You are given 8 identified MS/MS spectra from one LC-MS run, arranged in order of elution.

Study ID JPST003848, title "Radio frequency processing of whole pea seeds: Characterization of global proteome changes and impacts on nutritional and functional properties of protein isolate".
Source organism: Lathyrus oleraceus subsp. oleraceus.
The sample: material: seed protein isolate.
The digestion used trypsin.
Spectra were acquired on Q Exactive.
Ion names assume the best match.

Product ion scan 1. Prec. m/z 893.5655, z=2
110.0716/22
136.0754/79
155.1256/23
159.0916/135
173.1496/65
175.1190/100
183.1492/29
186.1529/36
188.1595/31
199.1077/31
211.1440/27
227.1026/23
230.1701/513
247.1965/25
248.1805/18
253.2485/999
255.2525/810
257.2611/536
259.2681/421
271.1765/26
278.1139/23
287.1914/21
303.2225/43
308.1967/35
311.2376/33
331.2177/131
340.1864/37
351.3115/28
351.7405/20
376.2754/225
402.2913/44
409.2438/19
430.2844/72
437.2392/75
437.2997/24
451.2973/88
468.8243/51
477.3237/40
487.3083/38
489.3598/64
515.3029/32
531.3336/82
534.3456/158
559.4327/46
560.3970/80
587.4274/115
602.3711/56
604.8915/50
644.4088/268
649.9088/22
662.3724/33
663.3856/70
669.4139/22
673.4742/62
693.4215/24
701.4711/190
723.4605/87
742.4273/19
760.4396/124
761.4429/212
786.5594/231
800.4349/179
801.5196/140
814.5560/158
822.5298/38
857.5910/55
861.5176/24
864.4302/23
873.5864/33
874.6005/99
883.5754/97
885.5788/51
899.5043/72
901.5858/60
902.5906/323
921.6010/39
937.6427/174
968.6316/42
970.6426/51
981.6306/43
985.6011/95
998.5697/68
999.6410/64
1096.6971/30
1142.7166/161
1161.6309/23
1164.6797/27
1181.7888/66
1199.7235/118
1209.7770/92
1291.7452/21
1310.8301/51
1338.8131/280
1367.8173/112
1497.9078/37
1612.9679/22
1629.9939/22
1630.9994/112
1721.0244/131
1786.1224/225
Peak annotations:
- y1, 175.1190
- intact tag, 230.1701
- y2-NH3, 271.1765
- a1, 559.4327
- b1, 587.4274
- y6, 644.4088
- b8++, 649.9088
- b9++, 693.4215
- b3, 801.5196
- y9, 985.6011
- b6, 1142.7166
- b9-H2O, 1367.8173
- precursor, 1786.1224
Potential peptides:
1. [TMT6plex]-K[TMT6plex]VDLLDGVSIIR, probability 90%
Modifications: a TMT 6/10/11-plex tag on the N-terminus and a TMT 6/10/11-plex tag on K1; Calculated monoisotopic mass: 1785.1130 Da; Share of listed intensity explained: 18%; Residues the ladder does not order: V2-D3, L4-D6, G7-V8

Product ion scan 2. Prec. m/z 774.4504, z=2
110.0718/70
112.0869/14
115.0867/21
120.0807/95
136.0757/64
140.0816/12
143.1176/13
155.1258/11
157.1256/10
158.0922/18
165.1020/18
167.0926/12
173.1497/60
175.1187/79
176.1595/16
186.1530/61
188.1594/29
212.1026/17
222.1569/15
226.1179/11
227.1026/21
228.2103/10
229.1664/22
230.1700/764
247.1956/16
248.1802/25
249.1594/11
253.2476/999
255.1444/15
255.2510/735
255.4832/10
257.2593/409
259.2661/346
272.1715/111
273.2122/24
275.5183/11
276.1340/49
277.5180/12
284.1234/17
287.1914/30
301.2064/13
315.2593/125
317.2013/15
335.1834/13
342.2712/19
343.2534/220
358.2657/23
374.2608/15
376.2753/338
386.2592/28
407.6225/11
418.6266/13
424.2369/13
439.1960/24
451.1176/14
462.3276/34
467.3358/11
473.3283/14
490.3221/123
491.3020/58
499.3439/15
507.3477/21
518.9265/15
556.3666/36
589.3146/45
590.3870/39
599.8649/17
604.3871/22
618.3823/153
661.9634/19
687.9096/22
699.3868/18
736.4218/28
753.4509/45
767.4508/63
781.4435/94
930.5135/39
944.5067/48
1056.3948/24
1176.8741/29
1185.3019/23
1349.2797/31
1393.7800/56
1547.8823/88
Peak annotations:
- imm(F), 120.0807
- imm(Y), 136.0757
- intact tag, 230.1700
- a1, 315.2593
- b1, 343.2534
- y1-H2O, 358.2657
- y1, 376.2753
- internal FQY, 439.1960
- a2, 462.3276
- b2, 490.3221
- y2, 491.3020
- a3, 590.3870
- y3, 604.3871
- b3, 618.3823
- a4, 753.4509
- y4, 767.4508
- b4, 781.4435
- y5, 930.5135
- b5, 944.5067
- precursor, 1547.8823
Potential peptides:
1. [TMT6plex]-LFQYYLDK[TMT6plex], probability 99%
Modifications: a TMT 6/10/11-plex tag on the N-terminus and a TMT 6/10/11-plex tag on K8; Calculated monoisotopic mass: 1546.8801 Da; Share of listed intensity explained: 38%; Protein match: Protein RER1 (KIW84_074254, A0A9D4ZZP1); Organism: Pisum sativum; Residues the ladder does not order: none

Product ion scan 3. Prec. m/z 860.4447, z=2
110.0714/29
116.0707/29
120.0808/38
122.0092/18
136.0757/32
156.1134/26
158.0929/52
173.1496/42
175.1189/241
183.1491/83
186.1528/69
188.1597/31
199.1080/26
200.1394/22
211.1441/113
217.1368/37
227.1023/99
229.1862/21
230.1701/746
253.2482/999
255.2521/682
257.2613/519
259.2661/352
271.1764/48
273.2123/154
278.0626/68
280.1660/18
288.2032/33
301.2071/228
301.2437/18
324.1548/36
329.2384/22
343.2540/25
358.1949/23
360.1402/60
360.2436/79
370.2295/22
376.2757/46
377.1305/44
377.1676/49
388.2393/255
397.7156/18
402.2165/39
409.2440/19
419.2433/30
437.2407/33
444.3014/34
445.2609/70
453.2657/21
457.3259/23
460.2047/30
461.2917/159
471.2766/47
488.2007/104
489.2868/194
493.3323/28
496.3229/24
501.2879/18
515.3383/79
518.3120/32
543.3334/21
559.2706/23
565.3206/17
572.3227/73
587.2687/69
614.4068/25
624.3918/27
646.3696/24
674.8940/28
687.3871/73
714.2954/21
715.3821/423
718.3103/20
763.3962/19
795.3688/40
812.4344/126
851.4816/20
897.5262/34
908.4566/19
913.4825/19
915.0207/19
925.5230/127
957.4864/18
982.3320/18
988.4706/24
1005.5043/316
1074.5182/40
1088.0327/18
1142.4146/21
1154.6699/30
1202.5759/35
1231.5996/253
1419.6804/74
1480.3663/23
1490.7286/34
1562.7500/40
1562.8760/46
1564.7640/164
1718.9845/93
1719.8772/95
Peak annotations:
- y1-NH3, 158.0929
- y1, 175.1189
- intact tag, 230.1701
- y2-NH3, 271.1764
- a1, 273.2123
- y2, 288.2032
- b1, 301.2071
- internal PEP, 324.1548
- internal PLC[+45.9877], 360.1402
- a2, 360.2436
- b2-H2O, 370.2295
- internal C[+45.9877]QV, 377.1305
- b2, 388.2393
- y3-NH3, 402.2165
- y3, 419.2433
- internal PEPL, 437.2407
- a3, 461.2917
- b3-H2O, 471.2766
- internal PLC[+45.9877]Q, 488.2007
- b3, 489.2868
- y4-NH3, 501.2879
- y4, 518.3120
- internal PLC[+45.9877]QV, 587.2687
- y5, 646.3696
- a5, 687.3871
- internal PEPLC[+45.9877]Q, 714.2954
- b5, 715.3821
- internal PLC[+45.9877]QVM, 718.3103
- y6, 795.3688
- b6, 812.4344
- a7, 897.5262
- y7, 908.4566
- b7, 925.5230
- y8-NH3, 988.4706
- y8, 1005.5043
- b8, 1074.5182
- b9, 1202.5759
- y10, 1231.5996
- y12, 1419.6804
- precursor, 1719.8772
Potential peptides:
1. [+229.1629]-ASTPEPLC[+45.9877]QVMLR, probability 90%
Protein match: Lactoylglutathione lyase (KIW84_014886, A0A9D5BP87); Organism: Pisum sativum

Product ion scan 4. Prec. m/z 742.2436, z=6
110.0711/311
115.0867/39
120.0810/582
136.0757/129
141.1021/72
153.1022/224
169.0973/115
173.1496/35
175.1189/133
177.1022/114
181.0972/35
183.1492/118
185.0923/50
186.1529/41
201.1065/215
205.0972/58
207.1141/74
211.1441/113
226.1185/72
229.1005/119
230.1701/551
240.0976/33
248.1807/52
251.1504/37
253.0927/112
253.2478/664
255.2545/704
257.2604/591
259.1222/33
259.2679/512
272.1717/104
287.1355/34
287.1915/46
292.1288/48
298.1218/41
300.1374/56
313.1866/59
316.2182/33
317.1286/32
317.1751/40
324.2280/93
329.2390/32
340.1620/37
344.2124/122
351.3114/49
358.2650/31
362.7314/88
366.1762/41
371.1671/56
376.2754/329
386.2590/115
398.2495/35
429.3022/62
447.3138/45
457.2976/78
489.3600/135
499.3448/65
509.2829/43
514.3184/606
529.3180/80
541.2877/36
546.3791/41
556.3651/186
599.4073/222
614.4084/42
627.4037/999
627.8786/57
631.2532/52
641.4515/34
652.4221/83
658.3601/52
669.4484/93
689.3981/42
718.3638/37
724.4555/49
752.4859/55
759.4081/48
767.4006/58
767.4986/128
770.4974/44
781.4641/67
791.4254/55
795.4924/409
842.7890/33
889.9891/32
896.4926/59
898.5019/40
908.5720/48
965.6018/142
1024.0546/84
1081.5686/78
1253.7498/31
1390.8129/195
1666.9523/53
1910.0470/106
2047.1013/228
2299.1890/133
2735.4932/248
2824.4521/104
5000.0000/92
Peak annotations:
- imm(H), 110.0711
- imm(F), 120.0810
- imm(Y), 136.0757
- internal PA-CO, 141.1021
- internal PA, 169.0973
- internal GF-CO, 177.1022
- internal LP-CO, 183.1492
- internal SP, 185.0923
- internal PM-CO, 201.1065
- internal GF, 205.0972
- internal LP, 211.1441
- internal PM, 229.1005
- intact tag, 230.1701
- internal LH, 251.1504
- internal HD, 253.0927
- internal ANT, 287.1355
- internal GFS, 292.1288
- internal PMA, 300.1374
- a1, 316.2182
- internal MAN, 317.1286
- internal PIL, 324.2280
- b1, 344.2124
- y1-H2O, 358.2650
- internal LHD, 366.1762
- y1, 376.2754
- a2, 429.3022
- b2, 457.2976
- y2, 489.3600
- b3, 514.3184
- a4, 599.4073
- b4, 627.4037
- y3, 652.4221
- internal PILLHD, 689.3981
- b5, 724.4555
- a6, 767.4986
- y4, 781.4641
- b6, 795.4924
- y10-NH3++, 889.9891
- y5, 896.4926
- y10++, 898.5019
- b7, 908.5720
- b8, 965.6018
- y12++, 1024.0546
- y13++, 1081.5686
- y6, 1253.7498
- y7, 1390.8129
- y9, 1666.9523
- y11, 1910.0470
- y12, 2047.1013
- y14, 2299.1890
- y18, 2735.4932
Potential peptides:
1. [TMT6plex]-NLGLPAIGFSPMANTPILLHDHNEYLHK[TMT6plex]DEYLK[TMT6plex], probability 99%
Modifications: a TMT 6/10/11-plex tag on the N-terminus, a TMT 6/10/11-plex tag on K28 and a TMT 6/10/11-plex tag on K33; Calculated monoisotopic mass: 4447.3971 Da; Share of listed intensity explained: 60%; Protein match: N-acyl-aliphatic-L-amino acid amidohydrolase (KIW84_063188, A0A9D5A6G7); Organism: Pisum sativum; Residues the ladder does not order: F9-T15, P16-L19, Y25-L26

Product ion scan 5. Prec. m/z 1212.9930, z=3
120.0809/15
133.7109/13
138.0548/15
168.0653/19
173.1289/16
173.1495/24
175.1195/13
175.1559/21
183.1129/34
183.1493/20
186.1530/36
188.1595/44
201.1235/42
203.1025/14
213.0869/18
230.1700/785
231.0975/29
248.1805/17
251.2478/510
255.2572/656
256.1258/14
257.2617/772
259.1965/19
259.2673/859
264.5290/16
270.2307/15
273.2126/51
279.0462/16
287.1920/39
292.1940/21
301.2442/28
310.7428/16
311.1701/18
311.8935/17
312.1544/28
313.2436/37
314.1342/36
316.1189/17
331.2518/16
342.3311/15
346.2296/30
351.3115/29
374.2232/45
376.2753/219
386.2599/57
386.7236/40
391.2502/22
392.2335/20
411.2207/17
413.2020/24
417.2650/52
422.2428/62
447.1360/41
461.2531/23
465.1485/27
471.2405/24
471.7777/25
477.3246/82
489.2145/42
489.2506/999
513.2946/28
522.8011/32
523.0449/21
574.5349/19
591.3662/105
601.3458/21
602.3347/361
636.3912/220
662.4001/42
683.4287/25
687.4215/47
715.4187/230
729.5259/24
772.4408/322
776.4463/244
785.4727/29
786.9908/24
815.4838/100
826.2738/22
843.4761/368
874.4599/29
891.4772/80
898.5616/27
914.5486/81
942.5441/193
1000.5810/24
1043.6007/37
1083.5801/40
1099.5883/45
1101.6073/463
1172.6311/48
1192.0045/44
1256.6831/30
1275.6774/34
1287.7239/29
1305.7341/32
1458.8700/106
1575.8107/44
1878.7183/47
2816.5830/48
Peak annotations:
- internal VT-CO, 173.1289
- internal VT-H2O, 183.1129
- internal VT, 201.1235
- internal TE-CO, 203.1025
- internal TE-H2O, 213.0869
- intact tag, 230.1700
- internal TE, 231.0975
- a1, 259.1965
- b1, 287.1920
- a2, 346.2296
- b2, 374.2232
- y1, 376.2753
- a3, 461.2531
- b3-H2O, 471.2405
- y2, 477.3246
- b3, 489.2506
- y3, 591.3662
- b4, 602.3347
- y4, 662.4001
- internal K[TMT6plex]PID, 683.4287
- a5, 687.4215
- b5, 715.4187
- b6, 772.4408
- y5, 776.4463
- a7, 815.4838
- b7, 843.4761
- y6, 891.4772
- a8, 914.5486
- b8, 942.5441
- b9, 1043.6007
- y8, 1101.6073
- b10, 1172.6311
- y9, 1458.8700
Potential peptides:
1. [TMT6plex]-GSDILGAVTETVSDIGSSM[Oxidation]IK[TMT6plex]PIDNANTK[TMT6plex], probability 99%
Modifications: a TMT 6/10/11-plex tag on the N-terminus, oxidation on M19, a TMT 6/10/11-plex tag on K21 and a TMT 6/10/11-plex tag on K29; Calculated monoisotopic mass: 3635.9536 Da; Share of listed intensity explained: 53%; Residues the ladder does not order: T11-I20, P22-I23

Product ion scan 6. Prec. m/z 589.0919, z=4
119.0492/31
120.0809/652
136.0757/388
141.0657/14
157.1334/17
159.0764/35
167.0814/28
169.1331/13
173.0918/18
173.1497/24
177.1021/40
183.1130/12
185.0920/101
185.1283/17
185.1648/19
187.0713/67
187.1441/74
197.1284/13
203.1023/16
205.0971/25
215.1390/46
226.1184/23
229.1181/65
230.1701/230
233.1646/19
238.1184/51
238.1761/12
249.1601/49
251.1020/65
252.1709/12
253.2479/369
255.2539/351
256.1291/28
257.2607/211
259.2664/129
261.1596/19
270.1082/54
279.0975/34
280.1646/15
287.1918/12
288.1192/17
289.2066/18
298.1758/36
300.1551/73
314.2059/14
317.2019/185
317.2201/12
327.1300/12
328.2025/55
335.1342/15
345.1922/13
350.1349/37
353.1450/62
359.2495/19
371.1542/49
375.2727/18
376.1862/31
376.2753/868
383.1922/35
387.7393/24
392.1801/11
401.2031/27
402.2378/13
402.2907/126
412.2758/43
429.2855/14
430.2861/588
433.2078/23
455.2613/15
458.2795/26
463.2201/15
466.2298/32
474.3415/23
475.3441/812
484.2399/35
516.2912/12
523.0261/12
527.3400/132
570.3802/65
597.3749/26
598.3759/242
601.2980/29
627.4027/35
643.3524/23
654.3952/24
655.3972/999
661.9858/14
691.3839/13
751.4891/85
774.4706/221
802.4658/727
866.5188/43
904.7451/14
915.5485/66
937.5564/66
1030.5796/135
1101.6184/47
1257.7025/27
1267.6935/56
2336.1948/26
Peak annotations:
- imm(F), 120.0809
- imm(Y), 136.0757
- internal LA-CO, 157.1334
- internal DA-CO, 159.0764
- internal AT, 173.0918
- internal GF-CO, 177.1021
- internal TT-H2O, 185.0920
- internal LA, 185.1283
- internal DA, 187.0713
- internal TL-CO, 187.1441
- internal TL-H2O, 197.1284
- internal TT, 203.1023
- internal GF, 205.0971
- internal TL, 215.1390
- internal PAG, 226.1184
- internal LD, 229.1181
- intact tag, 230.1701
- internal FL-CO, 233.1646
- y2++, 238.1761
- internal DY-CO, 251.1020
- internal FL, 261.1596
- internal DAT-H2O, 270.1082
- internal DY, 279.0975
- internal DAT, 288.1192
- a1, 289.2066
- internal LDA, 300.1551
- b1, 317.2019
- internal ADY, 350.1349
- y1-NH3, 359.2495
- internal FLD, 376.1862
- y1, 376.2753
- internal DYL, 392.1801
- internal LDAT, 401.2031
- a2, 402.2907
- b2-H2O, 412.2758
- b2, 430.2861
- internal GFLD, 433.2078
- internal LADY, 463.2201
- y2, 475.3441
- b3, 527.3400
- a4, 570.3802
- b4, 598.3759
- internal PAGFLD, 601.2980
- a5, 627.4027
- b5, 655.3972
- y4, 751.4891
- a6, 774.4706
- b6, 802.4658
- y5, 866.5188
- b7, 915.5485
- y6, 937.5564
- b8, 1030.5796
- b9, 1101.6184
Potential peptides:
1. [TMT6plex]-SLPAGFLDATTLADYLVK[TMT6plex], probability 99%
Modifications: a TMT 6/10/11-plex tag on the N-terminus and a TMT 6/10/11-plex tag on K18; Calculated monoisotopic mass: 2352.3346 Da; Share of listed intensity explained: 79%; Protein match: argininosuccinate lyase (KIW84_051596, A0A9D5AG87); Organism: Pisum sativum; Residues the ladder does not order: T10-L12, Y15-L16

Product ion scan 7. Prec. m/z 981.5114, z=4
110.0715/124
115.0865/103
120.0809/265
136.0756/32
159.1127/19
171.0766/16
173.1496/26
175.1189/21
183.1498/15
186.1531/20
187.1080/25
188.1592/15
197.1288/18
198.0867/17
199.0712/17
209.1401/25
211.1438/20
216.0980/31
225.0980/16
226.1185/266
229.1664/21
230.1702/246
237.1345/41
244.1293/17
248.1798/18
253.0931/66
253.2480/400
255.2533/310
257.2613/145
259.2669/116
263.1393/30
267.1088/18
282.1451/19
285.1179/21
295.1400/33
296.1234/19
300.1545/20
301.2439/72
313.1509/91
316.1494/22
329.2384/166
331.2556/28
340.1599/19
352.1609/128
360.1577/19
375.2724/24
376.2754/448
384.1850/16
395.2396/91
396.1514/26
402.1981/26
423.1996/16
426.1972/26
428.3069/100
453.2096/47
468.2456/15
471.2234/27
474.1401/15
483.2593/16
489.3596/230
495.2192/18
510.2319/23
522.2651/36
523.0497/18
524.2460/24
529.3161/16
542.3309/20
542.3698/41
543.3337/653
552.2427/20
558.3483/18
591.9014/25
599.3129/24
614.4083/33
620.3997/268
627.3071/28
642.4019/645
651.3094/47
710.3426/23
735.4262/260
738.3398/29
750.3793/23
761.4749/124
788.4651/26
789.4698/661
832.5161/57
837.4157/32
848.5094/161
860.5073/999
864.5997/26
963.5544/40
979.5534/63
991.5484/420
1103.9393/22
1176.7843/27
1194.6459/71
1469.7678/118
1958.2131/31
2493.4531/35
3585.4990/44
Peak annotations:
- imm(H), 110.0715
- imm(F), 120.0809
- internal VS-CO, 159.1127
- internal VS, 187.1080
- internal QS-H2O, 198.0867
- internal HV-CO, 209.1401
- internal QS, 216.0980
- internal DH-CO, 225.0980
- internal PQ, 226.1185
- intact tag, 230.1702
- internal HV, 237.1345
- internal GVS, 244.1293
- internal DH, 253.0931
- internal VEA-H2O, 282.1451
- internal PQS-H2O, 295.1400
- internal VEA, 300.1545
- a1, 301.2439
- internal PQS, 313.1509
- internal SVE, 316.1494
- b1, 329.2384
- internal VDH, 352.1609
- internal MLD, 360.1577
- y1, 376.2754
- internal AVDH, 423.1996
- b2, 428.3069
- y2, 489.3596
- b3, 543.3337
- a4, 614.4083
- y3, 620.3997
- b4, 642.4019
- y4, 735.4262
- a5, 761.4749
- b5, 789.4698
- a6, 832.5161
- y5, 848.5094
- b6, 860.5073
- a7, 963.5544
- y6, 979.5534
- b7, 991.5484
- y8, 1194.6459
- y10, 1469.7678
Potential peptides:
1. [TMT6plex]-VVDVFAMPQSGTGVSVEAVDHVFQTNMLDMLK[TMT6plex], probability 90%
Modifications: a TMT 6/10/11-plex tag on the N-terminus and a TMT 6/10/11-plex tag on K32; Calculated monoisotopic mass: 3922.0084 Da; Share of listed intensity explained: 74%; Residues the ladder does not order: P8-V22, F23-Q24, T25-N26

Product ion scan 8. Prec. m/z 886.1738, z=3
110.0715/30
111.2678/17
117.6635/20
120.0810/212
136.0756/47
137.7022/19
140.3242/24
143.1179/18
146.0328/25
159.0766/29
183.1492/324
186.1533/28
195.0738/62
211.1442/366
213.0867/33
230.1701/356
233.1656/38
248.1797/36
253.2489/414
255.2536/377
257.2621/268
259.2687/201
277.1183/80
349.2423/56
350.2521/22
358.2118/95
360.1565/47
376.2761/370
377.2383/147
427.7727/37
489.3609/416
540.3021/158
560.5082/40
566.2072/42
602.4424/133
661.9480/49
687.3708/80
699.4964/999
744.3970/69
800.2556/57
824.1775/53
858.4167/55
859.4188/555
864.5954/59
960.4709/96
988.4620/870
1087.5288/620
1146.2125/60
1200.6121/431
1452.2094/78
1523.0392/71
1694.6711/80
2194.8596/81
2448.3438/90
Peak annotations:
- imm(F), 120.0810
- imm(Y), 136.0756
- internal TG, 159.0766
- internal LP-CO, 183.1492
- internal LP, 211.1442
- intact tag, 230.1701
- internal FE, 277.1183
- a1, 349.2423
- y4++, 350.2521
- internal PLF, 358.2118
- y1, 376.2761
- b1, 377.2383
- y2, 489.3609
- b2, 540.3021
- y3, 602.4424
- b3, 687.3708
- y4, 699.4964
- b4, 744.3970
- b5, 859.4188
- a6, 960.4709
- b6, 988.4620
- b7, 1087.5288
- b8, 1200.6121
Potential peptides:
1. [TMT6plex]-FYFGDEVLPLFETGIPLLK[TMT6plex], probability 99%
Modifications: a TMT 6/10/11-plex tag on the N-terminus and a TMT 6/10/11-plex tag on K19; Calculated monoisotopic mass: 2655.4970 Da; Share of listed intensity explained: 72%; Protein match: ribose-phosphate diphosphokinase (KIW84_055166, A0A9D5AL12); Organism: Pisum sativum; Residues the ladder does not order: P9-I15